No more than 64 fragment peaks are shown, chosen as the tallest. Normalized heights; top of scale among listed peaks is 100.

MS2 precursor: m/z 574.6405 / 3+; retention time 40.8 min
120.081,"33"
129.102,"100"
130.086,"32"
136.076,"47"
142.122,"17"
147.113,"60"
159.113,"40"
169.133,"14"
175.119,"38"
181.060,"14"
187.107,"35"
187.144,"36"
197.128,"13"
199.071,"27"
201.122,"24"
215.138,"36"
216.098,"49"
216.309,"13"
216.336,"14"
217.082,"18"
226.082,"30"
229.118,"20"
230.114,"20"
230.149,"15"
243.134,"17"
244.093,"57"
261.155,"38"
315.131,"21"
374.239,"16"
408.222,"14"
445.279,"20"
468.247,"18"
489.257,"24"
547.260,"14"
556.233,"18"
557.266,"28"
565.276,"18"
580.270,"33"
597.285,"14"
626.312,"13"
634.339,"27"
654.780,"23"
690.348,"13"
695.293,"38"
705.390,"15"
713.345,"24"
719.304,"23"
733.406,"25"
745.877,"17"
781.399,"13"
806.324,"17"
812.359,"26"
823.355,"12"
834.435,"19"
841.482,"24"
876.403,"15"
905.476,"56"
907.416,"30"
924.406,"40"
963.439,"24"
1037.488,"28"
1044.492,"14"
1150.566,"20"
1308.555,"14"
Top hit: LTQTKIITQDGDNFK
Estimated probability: 99%
Elemental formula: C75H124N20O26
Bond coverage: 9 of 14
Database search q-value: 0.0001
Source protein: Retinol-binding protein 2 (Rbp2, Q08652)
Protein's organism: Mus musculus
Order not fixed by the main ion series: L1-T2, Q3-K5, G11-D12, N13-F14
Annotation: {"147.113": "y1+", "408.222": "y3+", "580.270": "y5+", "695.293": "y6+", "823.355": "y7+", "924.406": "y8+", "1037.488": "y9+", "1150.566": "y10+", "215.138": "b2+", "129.102": "y1-H2O+", "130.086": "y1-NH3+", "806.324": "y7-NH3+", "745.877": "y13-NH3++", "197.128": "b2-H2O+", "187.144": "a2+", "120.081": "F immonium"}

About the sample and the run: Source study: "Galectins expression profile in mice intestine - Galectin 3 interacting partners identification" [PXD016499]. Taxonomy: Mus musculus. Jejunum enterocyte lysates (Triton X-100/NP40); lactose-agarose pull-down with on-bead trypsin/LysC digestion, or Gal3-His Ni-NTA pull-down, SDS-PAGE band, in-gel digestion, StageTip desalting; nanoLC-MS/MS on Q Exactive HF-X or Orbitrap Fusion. Recorded for this sample: strain: C57BL/6; material: jejunum enterocytes. Protease for the digest: trypsin. Frag. method: HCD.